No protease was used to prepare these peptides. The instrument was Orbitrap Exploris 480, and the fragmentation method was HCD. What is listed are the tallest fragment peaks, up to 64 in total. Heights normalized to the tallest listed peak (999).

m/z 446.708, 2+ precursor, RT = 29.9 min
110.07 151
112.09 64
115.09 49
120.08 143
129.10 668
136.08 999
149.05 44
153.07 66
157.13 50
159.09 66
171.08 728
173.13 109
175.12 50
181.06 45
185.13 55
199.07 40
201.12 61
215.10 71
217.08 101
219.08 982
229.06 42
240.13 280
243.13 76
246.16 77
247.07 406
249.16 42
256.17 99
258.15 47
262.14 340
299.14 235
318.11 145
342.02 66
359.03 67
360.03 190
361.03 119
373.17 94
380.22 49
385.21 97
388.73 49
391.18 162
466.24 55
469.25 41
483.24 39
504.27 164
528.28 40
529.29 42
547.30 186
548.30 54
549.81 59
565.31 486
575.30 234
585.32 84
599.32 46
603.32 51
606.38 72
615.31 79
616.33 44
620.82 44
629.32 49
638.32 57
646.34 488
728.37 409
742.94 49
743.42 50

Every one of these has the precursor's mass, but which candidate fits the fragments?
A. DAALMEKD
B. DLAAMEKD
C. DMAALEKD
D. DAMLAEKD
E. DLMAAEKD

C, peptide DMAALEKD.

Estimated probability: 99%
Ions assigned: y2 at 262.14, y3 at 391.18, y4 at 504.27, y5 at 575.30, y6 at 646.34, b2 at 247.07, b3 at 318.11, y3-H2O at 373.17, y6-NH3 at 629.32, b2-H2O at 229.06, a2 at 219.08, internal-AAL at 256.17, internal-AALE at 385.21